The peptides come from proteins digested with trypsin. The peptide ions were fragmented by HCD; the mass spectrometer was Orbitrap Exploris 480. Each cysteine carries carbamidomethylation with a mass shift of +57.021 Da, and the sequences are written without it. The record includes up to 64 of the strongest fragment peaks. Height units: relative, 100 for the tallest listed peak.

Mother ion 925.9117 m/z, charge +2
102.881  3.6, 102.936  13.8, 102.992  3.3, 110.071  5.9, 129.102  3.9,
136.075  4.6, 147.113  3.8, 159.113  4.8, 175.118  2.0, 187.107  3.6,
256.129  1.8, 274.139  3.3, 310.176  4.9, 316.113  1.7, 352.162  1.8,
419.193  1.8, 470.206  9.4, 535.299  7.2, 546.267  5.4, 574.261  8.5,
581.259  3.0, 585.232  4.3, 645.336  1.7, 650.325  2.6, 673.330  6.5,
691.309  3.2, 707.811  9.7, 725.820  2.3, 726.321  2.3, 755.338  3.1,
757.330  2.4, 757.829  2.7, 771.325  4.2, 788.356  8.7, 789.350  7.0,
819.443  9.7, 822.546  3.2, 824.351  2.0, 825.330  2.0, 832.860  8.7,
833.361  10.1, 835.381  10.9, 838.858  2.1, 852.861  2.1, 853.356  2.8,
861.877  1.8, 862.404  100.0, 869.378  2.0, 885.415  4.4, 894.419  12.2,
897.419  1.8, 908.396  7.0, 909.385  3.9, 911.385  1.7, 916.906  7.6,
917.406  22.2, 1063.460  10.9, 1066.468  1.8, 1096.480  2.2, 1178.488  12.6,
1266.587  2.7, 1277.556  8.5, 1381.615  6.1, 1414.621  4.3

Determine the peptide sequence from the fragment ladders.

Precursor at m/z 925.9117 and 2+, hence neutral mass 1849.809 Da.

y series, reading in from the C-terminus, initial value water plus a proton (19.018):
y1 147.113: +128.095 = K
y2 310.176: +163.063 = Y
y3 470.206: +160.030 = C(+57.02)
y4 585.232: +115.026 = D
y6 755.338: +170.106 = a gap consistent with A + V, or G + L/I
y7 869.378: +114.040 = N
y9 1063.460: +194.082 = a gap consistent with G + H
y10 1178.488: +115.028 = D
y11 1277.556: +99.068 = V
y12 1414.621: +137.065 = H
Delta mass, final y ion to intact peptide (MH+): 436.20 = residues left unassigned

Reading the b ions from the N-terminus, with a proton (1.007) as the start:
b2 187.107: +186.100 = a gap consistent with S + V
b3 274.139: +87.032 = S
b5 574.261: +300.122 = a gap consistent with H + Y, or N + W
b6 673.330: +99.069 = V
b7 788.356: +115.026 = D
b ion 1096.480: +308.124 = residues left unassigned
b ion 1266.587: +170.107 = a gap consistent with A + V, or G + L/I
b ion 1381.615: +115.028 = D
The whole peptide (MH+ - H2O) lies 451.19 above the last b ion, matching residues left unassigned

Across the two ladders, b 274.139 to the complement of y 1414.621: 163.06 = Y

Reading, N- to C-terminus: <gap 186.100>SYHVD<gap 194.082>N<gap 170.107>DCYK (unresolved stretches are given as masses).

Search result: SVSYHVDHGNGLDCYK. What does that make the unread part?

SV accounts for the 186.100 gap (calc. 186.100).
HG accounts for the 194.082 gap (calc. 194.080).
GL accounts for the 170.107 gap (calc. 170.106).
Peptide mass: 1849.805 Da (calculated).

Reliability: 0.99
Annotated peaks: 147.113 = y1; 310.176 = y2; 470.206 = y3; 585.232 = y4; 755.338 = y6; 869.378 = y7; 1063.460 = y9; 1178.488 = y10; 1277.556 = y11; 1414.621 = y12; 707.811 = y12^2+; 789.350 = y13^2+; 832.860 = y14^2+; 187.107 = b2; 274.139 = b3; 574.261 = b5; 673.330 = b6; 788.356 = b7; 1096.480 = b10; 1266.587 = b12; 1381.615 = b13; 691.309 = b13^2+; 771.325 = b14^2+; 852.861 = b15^2+; 129.102 = y1-H2O; 908.396 = y8-H2O; 824.351 = y14-NH3^2+; 256.129 = b3-H2O; 419.193 = b4-H2O; 159.113 = a2; 546.267 = a5; 645.336 = a6; 916.906 = precursor-H2O^2+; 352.162 = int HVD; 110.071 = imm. H; 136.075 = imm. Y; 833.361 = y14^2+ 13C; 853.356 = b15^2+ 13C